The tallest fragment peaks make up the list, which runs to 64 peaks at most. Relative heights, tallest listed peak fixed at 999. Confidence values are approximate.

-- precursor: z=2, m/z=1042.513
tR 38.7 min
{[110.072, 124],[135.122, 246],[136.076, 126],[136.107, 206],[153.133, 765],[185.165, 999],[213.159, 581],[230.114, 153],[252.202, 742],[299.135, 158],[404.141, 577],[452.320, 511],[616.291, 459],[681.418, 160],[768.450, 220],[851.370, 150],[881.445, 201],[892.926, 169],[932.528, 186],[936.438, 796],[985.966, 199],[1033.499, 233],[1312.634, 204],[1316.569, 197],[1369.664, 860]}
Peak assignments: y1 +K[Label:13C(6)] 153.133; y2 +V 252.202; y4 +SL 452.320; y6 +TQ 681.418; y7 +S 768.450; y11 1312.634; y12 +G 1369.664; y16^2+ 892.926; y17^2+ +S 936.438; y18^2+ +V 985.966; b2 +IV 213.159; b6 616.291; b12 1316.569; y1-18 135.122; y1-17 136.107; b16-18^2+ 851.370; a2 185.165; precursor-18^2+ 1033.499; internal-TQ 230.114; internal-SSND 404.141; imm. H 110.072; imm. Y 136.076
Best hit: IVSSNDVGHDEYSTQSLVK[Label:13C(6)], near certain
Elemental formula: C82[13C]6H140N24O34
Monoisotopic mass: 2083.0165 Da
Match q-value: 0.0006
Source protein: Spectrin beta chain, non-erythrocytic 1 (Sptbn1, Q62261)
Protein's organism: Mus musculus
Order not fixed by the main ion series: S4-D6, H9-Y12, T14-Q15, S16-L17

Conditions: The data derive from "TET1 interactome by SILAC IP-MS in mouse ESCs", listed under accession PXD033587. Sample source (organism): Mus musculus. FLAG immunoprecipitation, SDS elution, SDS-PAGE with 5-7 gel slices per lane, trypsin digestion; nano reverse-phase C18 LC, LTQ-Orbitrap Velos with CID; SILAC light versus heavy (Lys6 or Lys8/Arg10) label swap. Experimental condition: material: embryonic stem cells; silac mix: Tet1 FLAG IP (light) vs empty vector IP (heavy). Protease: trypsin. Acquisition details: instrument LTQ Orbitrap Velos, fragmentation HCD.